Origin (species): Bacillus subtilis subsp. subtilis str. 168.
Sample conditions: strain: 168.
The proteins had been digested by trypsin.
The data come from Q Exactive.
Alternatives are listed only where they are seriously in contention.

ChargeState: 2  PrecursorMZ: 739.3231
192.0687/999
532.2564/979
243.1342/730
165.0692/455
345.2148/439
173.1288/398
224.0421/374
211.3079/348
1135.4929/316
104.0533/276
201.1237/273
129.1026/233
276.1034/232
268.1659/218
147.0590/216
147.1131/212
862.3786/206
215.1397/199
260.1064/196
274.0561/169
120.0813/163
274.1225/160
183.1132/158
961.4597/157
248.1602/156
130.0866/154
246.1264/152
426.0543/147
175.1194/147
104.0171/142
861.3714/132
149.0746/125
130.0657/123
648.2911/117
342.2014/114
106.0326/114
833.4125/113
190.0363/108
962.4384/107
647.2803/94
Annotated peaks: none made
Candidate peptides: no peptide assigned
Precursor neutral mass: 1476.632 Da